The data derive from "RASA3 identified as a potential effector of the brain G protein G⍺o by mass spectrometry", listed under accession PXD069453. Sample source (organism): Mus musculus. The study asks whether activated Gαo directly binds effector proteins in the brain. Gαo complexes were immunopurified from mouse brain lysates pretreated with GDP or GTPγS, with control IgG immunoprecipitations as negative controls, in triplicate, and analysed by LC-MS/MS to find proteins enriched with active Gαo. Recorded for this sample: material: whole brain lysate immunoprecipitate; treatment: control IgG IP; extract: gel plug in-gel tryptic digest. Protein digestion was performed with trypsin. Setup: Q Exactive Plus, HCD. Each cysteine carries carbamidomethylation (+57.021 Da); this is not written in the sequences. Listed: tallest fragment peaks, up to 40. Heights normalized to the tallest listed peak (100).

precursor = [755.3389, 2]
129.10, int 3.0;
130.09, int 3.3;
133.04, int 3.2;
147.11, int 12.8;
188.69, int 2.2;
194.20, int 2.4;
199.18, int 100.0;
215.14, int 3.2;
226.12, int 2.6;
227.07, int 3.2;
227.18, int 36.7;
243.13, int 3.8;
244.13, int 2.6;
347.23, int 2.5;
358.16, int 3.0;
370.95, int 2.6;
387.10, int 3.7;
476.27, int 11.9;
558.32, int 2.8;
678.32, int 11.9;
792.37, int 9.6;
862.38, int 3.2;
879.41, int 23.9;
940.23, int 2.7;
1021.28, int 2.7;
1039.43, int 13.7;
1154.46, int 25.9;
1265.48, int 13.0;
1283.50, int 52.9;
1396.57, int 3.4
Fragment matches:
147.11  y1 +K
347.23  y3 +TV
476.27  y4 +E
678.32  y6 +SD
792.37  y7 +N
879.41  y8 +S
1039.43  y9 +C
1154.46  y10 +D
1283.50  y11 +E
1396.57  y12 +I
227.18  b2 +II
129.10  y1-H2O
130.09  y1-NH3
862.38  y8-NH3
1265.48  y11-H2O
199.18  a2
215.14  int(IE-CO)
243.13  int(IE)
358.16  int(IED)
133.04  imm C(cam)
Sequences that fit:
* IIEDCSNSDETVK, probability 99%
Elemental formula: C60H100N16O27S; Protein: Ubiquitin carboxyl-terminal hydrolase 9X (Usp9x, P70398); Residues the ladder does not order: S8-D9, T11-V12